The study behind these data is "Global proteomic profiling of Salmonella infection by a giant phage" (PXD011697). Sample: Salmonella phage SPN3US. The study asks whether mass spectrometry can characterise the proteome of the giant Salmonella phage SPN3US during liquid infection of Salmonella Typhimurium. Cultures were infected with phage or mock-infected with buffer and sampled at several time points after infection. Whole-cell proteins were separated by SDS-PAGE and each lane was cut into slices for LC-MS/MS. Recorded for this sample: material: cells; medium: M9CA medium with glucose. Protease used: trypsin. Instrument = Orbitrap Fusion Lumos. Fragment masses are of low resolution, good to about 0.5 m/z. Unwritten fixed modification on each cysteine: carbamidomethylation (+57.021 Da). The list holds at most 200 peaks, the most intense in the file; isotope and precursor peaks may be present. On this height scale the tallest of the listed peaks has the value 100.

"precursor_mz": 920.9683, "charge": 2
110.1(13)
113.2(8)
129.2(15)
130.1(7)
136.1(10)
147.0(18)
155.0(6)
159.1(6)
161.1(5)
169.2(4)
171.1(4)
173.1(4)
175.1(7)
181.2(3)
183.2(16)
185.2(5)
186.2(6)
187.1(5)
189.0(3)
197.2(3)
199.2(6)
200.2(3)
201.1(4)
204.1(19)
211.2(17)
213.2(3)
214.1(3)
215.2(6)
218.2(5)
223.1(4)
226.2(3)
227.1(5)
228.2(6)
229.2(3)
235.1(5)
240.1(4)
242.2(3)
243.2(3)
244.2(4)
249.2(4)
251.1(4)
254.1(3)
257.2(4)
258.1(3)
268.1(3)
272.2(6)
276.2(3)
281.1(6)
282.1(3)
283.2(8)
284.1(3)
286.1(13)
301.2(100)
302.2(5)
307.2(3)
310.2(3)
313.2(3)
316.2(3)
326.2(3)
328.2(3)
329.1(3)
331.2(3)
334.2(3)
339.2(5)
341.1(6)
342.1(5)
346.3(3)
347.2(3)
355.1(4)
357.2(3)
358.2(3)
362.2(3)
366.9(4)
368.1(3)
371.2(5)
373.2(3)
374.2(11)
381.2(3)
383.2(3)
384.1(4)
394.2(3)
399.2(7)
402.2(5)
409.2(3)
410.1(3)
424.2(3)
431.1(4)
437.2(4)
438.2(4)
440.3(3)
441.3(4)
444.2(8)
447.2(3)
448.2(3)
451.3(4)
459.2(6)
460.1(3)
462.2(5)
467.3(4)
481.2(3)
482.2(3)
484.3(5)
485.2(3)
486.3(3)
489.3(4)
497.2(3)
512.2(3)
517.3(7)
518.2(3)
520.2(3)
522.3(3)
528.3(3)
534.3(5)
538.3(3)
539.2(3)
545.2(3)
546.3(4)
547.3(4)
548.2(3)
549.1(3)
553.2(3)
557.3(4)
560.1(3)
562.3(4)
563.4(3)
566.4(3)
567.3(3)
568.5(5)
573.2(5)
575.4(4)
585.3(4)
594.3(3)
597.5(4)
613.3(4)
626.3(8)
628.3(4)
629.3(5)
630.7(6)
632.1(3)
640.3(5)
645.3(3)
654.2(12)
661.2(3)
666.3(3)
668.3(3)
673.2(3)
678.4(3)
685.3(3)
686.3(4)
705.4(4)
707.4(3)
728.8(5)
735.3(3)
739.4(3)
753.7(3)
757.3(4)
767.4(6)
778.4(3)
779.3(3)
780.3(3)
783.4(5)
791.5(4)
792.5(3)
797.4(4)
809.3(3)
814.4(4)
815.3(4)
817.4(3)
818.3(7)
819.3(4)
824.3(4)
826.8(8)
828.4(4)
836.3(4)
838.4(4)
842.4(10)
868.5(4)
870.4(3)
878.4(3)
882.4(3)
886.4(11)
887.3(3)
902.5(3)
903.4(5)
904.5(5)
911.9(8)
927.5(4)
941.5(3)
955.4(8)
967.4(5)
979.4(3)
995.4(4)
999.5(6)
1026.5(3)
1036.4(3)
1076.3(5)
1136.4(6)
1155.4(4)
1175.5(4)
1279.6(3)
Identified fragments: 147.0 = y1 +K | 204.1 = y2 +G | 301.2 = y3 +P | 402.2 = y4 +T | 459.2 = y5 +G | 573.2 = y6 +N | 686.3 = y7 +L | 886.4 = y9 +AE | 999.5 = y10 +I | 1279.6 = y12 +E[Methyl]H | 826.8 = y15^2+ +PLY | 189.0 = b2 +GM | 286.1 = b3 +P | 562.3 = b5 +LY | 842.4 = b7 +E[Methyl]H | 955.4 = b8 +I | 1026.5 = b9 +A | 797.4 = y8-H2O | 868.5 = y9-H2O | 268.1 = b3-H2O | 161.1 = a2 | 371.2 = a4 | 814.4 = a7 | 110.1 = imm(H) | 136.1 = imm(Y) | 887.3 = y9 13C
Proposed peptides:
* GMPLYE[Methyl]HIAELNGTPGK (confidence 0.90)
Chemical formula: C82H129N21O25S; Monoisotopic mass: 1839.9189 Da; Mass error: +1.7 ppm; Intensity explained: 27%; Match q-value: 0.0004; Measured neutral mass: 1839.922 Da; Order not shown by the fragments: G1-M2, L4-Y5, E6-H7